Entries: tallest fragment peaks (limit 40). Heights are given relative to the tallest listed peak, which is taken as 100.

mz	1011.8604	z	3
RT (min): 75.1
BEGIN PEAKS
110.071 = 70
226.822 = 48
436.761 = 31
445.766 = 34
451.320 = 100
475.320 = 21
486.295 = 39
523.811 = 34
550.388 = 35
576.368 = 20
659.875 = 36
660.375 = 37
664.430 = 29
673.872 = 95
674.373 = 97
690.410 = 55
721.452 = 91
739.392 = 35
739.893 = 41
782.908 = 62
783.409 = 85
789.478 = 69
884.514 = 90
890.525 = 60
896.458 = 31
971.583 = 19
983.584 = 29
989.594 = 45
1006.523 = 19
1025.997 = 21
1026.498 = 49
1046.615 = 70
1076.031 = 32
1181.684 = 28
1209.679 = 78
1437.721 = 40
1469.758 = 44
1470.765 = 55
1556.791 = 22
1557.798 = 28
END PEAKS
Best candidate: (+304.21)-GLTNVTVGYHMSPEMEVYGNVK(+304.21)
Conf.: confident
Elemental formula: C122[13C]14H215N29[15N]4O40S2 | Calculated mass: 3032.5597 Da | Precursor mass error: -0.1 ppm | Share of listed intensity explained: 80% | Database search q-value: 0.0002 | Precursor neutral mass: 3032.559 Da
Peak identities: 451.320 y1, 674.373 b10^2+ M+1, 673.872 b10^2+, 721.452 y4, 884.514 y5, 783.409 b12^2+ M+1, 1209.679 b9, 1046.615 b8, 110.071 imm(H), 789.478 b5, 782.908 b12^2+, 890.525 b6, 690.410 b4, 1470.765 y10 M+1, 1026.498 b16^2+ M+1, 989.594 b7, 1469.758 y10, 739.893 b11^2+ M+1, 550.388 y2, 739.392 b11^2+, 664.430 y3, 983.584 y6, 1181.684 a9, 1557.798 y11 M+1, 1556.791 y11, 1025.997 b16^2+, 475.320 b2, 576.368 b3, 971.583 b7-18

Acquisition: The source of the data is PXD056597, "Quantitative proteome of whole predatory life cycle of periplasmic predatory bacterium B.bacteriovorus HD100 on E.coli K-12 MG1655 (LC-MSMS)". The sample analysed here came from Bdellovibrio bacteriovorus HD100. Recorded for this sample: strain: HD100 and K-12 MG1655; material: cell pellet; genotype: wild type; medium: Ca/HEPES buffer. Enzymatic digestion was performed using trypsin. Acquisition was done on Orbitrap Fusion Lumos.